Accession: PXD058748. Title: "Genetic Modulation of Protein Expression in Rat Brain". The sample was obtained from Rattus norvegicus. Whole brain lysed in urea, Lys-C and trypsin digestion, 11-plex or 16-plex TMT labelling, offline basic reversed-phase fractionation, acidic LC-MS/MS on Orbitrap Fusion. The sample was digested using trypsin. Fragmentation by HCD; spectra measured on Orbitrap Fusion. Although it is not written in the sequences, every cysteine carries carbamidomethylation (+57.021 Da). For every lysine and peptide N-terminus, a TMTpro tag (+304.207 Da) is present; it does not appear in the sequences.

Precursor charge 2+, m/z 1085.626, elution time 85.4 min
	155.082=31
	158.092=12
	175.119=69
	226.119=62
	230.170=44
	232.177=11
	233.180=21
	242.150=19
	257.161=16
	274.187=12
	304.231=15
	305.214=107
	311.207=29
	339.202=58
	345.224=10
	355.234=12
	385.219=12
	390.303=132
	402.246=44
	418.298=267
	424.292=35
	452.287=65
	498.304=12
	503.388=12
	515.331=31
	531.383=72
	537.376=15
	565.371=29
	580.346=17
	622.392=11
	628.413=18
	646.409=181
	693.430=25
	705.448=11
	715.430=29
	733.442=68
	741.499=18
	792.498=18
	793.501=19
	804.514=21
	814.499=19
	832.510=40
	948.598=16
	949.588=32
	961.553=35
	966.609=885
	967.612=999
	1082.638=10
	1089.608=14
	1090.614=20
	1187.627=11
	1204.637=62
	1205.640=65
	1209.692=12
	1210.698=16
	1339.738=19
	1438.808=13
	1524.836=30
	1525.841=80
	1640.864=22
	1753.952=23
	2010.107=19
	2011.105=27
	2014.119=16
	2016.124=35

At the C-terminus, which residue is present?
It is arginine (R).

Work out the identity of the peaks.
175.119 y(1) +R
274.187 y(2) +V
345.224 y(3) +A
402.246 y(4) +G
515.331 y(5) +L
628.413 y(6) +L
741.499 y(7) +L
966.609 y(10) +PGA
1209.692 y(12) +QD
1524.836 y(15) +SVE
418.298 b(1) +L
531.383 b(2) +L
646.409 b(3) +D
733.442 b(4) +S
832.510 b(5) +V
961.553 b(6) +E
1089.608 b(7) +Q
1204.637 b(8) +D
158.092 y(1)-NH3
257.161 y(2)-NH3
385.219 y(4)-NH3
498.304 y(5)-NH3
949.588 y(10)-NH3
715.430 b(4)-H2O
814.499 b(5)-H2O
390.303 a(1)
503.388 a(2)
705.448 a(4)
804.514 a(5)
155.082 int(PG)
226.119 int(PGA)
242.150 int(GAL)
339.202 int(PGAL)
355.234 int(GALL)
452.287 int(PGALL)
565.371 int(PGALLL)
305.214 intact tag
967.612 y(10) M+1
1205.640 b(8) M+1
1210.698 y(12) M+1

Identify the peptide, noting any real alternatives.
LLDSVEQDPGALLLGAVR
How sure: secure
Competing matches: none in contention